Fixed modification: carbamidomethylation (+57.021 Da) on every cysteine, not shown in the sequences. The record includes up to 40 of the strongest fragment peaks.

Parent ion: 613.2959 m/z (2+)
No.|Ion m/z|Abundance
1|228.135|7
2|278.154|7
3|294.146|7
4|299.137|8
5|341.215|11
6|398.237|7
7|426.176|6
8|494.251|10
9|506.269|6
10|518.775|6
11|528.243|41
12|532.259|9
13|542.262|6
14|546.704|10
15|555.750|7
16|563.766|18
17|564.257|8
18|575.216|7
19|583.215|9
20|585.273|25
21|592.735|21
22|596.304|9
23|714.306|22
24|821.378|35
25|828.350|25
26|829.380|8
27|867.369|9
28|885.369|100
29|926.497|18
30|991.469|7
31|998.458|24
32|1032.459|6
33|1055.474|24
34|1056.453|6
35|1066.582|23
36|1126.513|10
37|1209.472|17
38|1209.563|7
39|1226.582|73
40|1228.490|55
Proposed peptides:
  VAGLGNEGYAM[Oxidation]K 0.99
Formula: C52H84N14O18S | Theoretical neutral mass: 1224.5809 Da | Precursor error: -3.0 ppm | Intensity explained: 51% | Cleavages seen: 9 of 11 | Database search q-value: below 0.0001 | From protein: beta-N-acetylhexosaminidase (Amuc_1032, B2UQX3) | Protein positions: 49-60 | Taxon: Akkermansia muciniphila | Precursor neutral mass: 1224.577 Da | Order not fixed by the main ion series: Y9-A10, M11-K12
Ion assignments: {"y8": 885.369, "y4": 528.243, "y8-64": 821.378, "y7": 828.350, "y5": 585.273, "y9": 998.458, "y10": 1055.474, "y6": 714.306, "y11(2+)": 563.766, "b4": 341.215, "y11": 1126.513, "y8-18": 867.369, "b3": 228.135, "b5": 398.237, "y2": 294.146}

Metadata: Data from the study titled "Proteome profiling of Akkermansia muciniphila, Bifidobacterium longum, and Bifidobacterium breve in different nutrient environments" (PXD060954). Sample organism: Akkermansia muciniphila ATCC BAA-835. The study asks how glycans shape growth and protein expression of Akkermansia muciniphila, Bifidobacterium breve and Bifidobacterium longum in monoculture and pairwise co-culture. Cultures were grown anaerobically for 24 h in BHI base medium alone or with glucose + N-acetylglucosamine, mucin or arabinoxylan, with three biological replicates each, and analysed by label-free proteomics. Sample conditions: strain: ATCC BAA-835; treatment: monoculture; medium: BHI base medium; material: cell pellet; time: 24 h. Digest: trypsin. Instrument: timsTOF Pro.